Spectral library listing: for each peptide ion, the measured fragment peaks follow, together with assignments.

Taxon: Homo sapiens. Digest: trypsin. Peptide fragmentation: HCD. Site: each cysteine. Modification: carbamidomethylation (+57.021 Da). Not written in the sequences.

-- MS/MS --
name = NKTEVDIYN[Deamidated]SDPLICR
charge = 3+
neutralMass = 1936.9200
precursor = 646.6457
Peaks
129.104; 7.53
136.077; 47.36 = immonium Y
136.087; 1.93
145.099; 1.82
173.094; 2.49
175.121; 5.33 = y1
183.151; 2.53 = PL-28 internal
185.131; 1.87
201.125; 2.53
202.084; 3.14
209.095; 2.96
211.146; 4.71 = PL internal
226.121; 2.67 = b2-17
231.100; 2.32 = TE internal
243.148; 7.68 = b2
249.162; 3.07
255.149; 2.41
278.116; 8.21
317.111; 2.14
330.174; 10.96
335.151; 1.89 = y2
336.120; 7.13
391.212; 2.08
445.198; 2.55 = TEVD internal
448.240; 1.88 = y3
449.203; 9.68
462.243; 5.74
463.152; 5.97
468.247; 1.89
473.242; 5.76 = b4
496.996; 2.00
507.983; 1.84
554.308; 2.20 = b5-18
562.288; 6.79
567.367; 6.38
572.313; 9.95 = b5
573.300; 1.94
601.358; 5.43
642.337; 2.05
658.376; 9.52 = y5
659.342; 100.00 = a6
661.339; 11.37
669.332; 5.90 = b6-18
670.315; 2.12 = b6-17
687.336; 35.40 = b6
772.433; 2.66
774.372; 11.61
782.408; 6.14 = b7-18
800.418; 34.11 = b7
802.410; 1.90 = b14(2+)
826.436; 2.15
861.404; 19.06
871.390; 2.30
901.417; 2.98
923.487; 2.78
957.422; 2.40
958.427; 8.28 = y8-17
963.479; 8.94 = b8
975.449; 25.17 = y8
1121.503; 8.03 = y9-17
1122.487; 2.73
1138.517; 6.49 = y9
1139.494; 2.46
1421.087; 2.01
Assignment confidence: 0.90